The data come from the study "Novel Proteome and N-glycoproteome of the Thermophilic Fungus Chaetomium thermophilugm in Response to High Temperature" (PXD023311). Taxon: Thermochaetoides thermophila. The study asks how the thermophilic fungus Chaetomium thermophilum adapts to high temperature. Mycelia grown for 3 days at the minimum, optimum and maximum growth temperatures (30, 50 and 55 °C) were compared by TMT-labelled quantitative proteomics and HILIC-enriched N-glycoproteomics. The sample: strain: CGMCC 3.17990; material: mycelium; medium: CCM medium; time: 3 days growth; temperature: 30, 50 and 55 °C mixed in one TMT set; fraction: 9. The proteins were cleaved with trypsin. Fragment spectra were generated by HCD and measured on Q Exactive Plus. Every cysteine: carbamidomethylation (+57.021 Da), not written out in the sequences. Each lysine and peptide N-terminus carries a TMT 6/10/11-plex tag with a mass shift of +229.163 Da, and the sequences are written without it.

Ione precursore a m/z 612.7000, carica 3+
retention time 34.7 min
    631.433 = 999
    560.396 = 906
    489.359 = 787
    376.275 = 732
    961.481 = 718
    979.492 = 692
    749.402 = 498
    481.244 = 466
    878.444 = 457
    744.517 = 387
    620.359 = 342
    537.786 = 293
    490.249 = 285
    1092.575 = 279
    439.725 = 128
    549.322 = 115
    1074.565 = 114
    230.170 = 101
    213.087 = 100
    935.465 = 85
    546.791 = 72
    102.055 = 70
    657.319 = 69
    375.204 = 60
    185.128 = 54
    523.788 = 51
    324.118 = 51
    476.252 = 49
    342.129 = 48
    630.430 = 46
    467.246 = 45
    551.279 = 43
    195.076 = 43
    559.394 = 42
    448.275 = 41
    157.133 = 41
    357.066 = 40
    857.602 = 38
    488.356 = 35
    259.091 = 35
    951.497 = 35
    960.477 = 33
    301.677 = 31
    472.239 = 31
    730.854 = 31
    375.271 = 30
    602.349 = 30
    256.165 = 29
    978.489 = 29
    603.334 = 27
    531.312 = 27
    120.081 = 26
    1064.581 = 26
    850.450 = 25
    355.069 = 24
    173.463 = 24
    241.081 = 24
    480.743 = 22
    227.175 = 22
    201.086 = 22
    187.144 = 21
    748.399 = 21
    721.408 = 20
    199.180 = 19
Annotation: 376.275 = y1+ +K, 489.359 = y2+ +I, 560.396 = y3+ +A, 631.433 = y4+ +A, 744.517 = y5+ +L, 857.602 = y6+ +L, 448.275 = b2+ +FA, 549.322 = b3+ +T, 620.359 = b4+ +A, 749.402 = b5+ +E, 878.444 = b6+ +E, 979.492 = b7+ +T, 1092.575 = b8+ +L, 531.312 = b3-H2O+, 602.349 = b4-H2O+, 961.481 = b7-H2O+, 1074.565 = b8-H2O+, 721.408 = a5+, 850.450 = a6+, 951.497 = a7+, 1064.581 = a8+, 157.133 = internal-LA-CO, 185.128 = internal-LA, 199.180 = internal-LL-CO, 201.086 = internal-AE, 227.175 = internal-LL, 241.081 = internal-EE-H2O, 256.165 = internal-LAA, 259.091 = internal-EE, 102.055 = E immonium, 120.081 = F immonium, 230.170 = whole tag
Match: FATAEETLLAAIK
Reliability: 99%
Modifications: only the fixed ones
Molecular formula: C79[13C]8H144N16[15N]2O24
Calculated mass: 1835.0810 Da
Intensity explained: 76%
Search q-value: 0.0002
Taxon: Chaetomium thermophilum
Precursor neutral mass: 1835.078 Da